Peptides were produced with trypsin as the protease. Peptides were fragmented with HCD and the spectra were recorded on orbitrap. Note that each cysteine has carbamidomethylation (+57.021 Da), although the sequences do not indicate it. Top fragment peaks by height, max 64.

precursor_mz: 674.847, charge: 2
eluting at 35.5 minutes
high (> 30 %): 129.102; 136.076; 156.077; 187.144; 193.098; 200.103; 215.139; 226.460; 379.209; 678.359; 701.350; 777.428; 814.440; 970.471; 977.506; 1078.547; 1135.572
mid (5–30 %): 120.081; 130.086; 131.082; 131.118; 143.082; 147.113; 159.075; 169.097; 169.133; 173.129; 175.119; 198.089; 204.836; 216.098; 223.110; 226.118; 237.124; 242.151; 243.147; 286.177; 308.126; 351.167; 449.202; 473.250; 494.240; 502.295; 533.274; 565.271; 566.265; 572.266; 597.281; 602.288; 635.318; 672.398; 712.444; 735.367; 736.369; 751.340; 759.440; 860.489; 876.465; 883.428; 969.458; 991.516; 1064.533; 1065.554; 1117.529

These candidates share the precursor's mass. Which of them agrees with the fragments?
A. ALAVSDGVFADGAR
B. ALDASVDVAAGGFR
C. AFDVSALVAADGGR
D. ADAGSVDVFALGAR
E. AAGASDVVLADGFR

Final answer: E, AAGASDVVLADGFR. Matching b and y ions: 2 for A, 3 for B, 1 for C, 1 for D and 12 for E.

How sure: 99%
Assigned peaks: 777.428 is y7, 1078.547 is y10, 200.103 is b3, 970.471 is b11, 678.359 is y6, 379.209 is y3, 198.089 is internal-GAS-H2O, 120.081 is F immonium, 565.271 is y5, 143.082 is b2, 175.119 is y1, 991.516 is y9, 216.098 is internal-GAS, 572.266 is b7, 494.240 is y4